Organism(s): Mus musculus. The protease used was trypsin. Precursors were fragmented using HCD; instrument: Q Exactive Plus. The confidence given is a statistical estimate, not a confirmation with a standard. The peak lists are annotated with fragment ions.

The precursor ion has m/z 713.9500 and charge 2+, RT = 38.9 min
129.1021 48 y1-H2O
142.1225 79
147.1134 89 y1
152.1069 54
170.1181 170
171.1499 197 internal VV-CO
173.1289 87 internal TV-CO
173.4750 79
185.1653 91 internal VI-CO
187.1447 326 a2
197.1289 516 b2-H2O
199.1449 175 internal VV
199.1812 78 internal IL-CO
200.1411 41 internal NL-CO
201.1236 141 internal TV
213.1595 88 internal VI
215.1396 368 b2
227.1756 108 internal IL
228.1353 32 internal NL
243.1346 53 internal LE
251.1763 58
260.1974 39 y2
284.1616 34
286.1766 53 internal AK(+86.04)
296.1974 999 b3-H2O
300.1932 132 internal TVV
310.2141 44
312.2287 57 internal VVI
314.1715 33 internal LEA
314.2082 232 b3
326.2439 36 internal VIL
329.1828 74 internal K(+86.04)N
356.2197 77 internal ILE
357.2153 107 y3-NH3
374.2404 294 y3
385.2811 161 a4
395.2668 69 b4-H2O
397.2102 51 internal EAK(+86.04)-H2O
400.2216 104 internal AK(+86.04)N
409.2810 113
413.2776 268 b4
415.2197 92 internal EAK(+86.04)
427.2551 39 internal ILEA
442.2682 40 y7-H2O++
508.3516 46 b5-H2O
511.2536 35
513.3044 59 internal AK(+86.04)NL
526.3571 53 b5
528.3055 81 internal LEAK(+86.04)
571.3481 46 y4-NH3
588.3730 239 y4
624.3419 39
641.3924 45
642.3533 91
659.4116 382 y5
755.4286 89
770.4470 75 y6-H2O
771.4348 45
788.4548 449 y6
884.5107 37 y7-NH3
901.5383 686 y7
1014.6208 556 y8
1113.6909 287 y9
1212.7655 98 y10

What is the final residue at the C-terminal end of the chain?
Lysine, i.e. K.

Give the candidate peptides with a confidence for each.
LTVVILEAK(+86.04)NLK [90%]

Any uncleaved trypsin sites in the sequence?
None present.

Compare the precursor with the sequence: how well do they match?
Theory gives m/z 713.9476; the error is then +3.3 ppm.